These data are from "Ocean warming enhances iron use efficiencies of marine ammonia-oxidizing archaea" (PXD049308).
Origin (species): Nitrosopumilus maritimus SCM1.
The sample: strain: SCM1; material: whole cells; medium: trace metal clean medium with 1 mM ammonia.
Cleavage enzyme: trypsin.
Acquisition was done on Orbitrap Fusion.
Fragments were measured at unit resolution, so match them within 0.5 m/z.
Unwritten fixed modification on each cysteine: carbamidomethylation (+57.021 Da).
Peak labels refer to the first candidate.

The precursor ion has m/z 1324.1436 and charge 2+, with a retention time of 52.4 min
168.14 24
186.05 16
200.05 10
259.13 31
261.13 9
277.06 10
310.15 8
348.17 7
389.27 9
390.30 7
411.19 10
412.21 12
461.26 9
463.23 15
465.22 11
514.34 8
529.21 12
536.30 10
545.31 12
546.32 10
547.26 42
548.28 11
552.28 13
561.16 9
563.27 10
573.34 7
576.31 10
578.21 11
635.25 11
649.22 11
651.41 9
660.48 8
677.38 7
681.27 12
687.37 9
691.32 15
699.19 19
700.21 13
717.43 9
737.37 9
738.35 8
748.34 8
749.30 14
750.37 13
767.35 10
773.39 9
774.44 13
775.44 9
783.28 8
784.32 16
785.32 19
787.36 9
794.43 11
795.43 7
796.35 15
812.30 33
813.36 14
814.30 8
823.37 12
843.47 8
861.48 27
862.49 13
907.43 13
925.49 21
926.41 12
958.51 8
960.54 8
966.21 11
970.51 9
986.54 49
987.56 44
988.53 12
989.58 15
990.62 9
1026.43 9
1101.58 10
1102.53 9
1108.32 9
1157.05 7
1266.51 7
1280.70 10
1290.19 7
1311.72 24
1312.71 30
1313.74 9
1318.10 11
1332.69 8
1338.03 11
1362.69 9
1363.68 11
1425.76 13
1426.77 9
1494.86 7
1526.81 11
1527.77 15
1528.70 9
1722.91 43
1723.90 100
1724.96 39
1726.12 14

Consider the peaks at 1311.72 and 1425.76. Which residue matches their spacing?
The observed gap, 114.04, agrees with the residue mass of asparagine (N), 114.04.

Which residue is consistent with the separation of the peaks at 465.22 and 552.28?
For a gap of 87.06, the match is serine (S), with residue mass 87.03.

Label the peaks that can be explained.
310.15 = y2+ | 411.19 = y3+ | 465.22 = b4+ | 552.28 = b5+ | 681.27 = b6-H2O+ | 687.37 = y5+ | 699.19 = b6+ | 784.32 = a7+ | 794.43 = b7-H2O+ | 795.43 = b7-H2O+ 13C | 812.30 = b7+ | 813.36 = b7+ 13C | 907.43 = b8-H2O+ | 925.49 = b8+ | 926.41 = b8+ 13C | 986.54 = y8+ | 1101.58 = y9+ | 1311.72 = y11+ | 1425.76 = y12+ | 1426.77 = y12+ 13C | 1526.81 = y13+ | 1722.91 = y15+

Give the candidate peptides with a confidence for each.
YADDSM[Oxidation]IIPVTNPLDPMAYITYK
Match probability: 99%

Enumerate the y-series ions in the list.
y2, y3, y5, y8, y9, y11, y12, y13 and y15.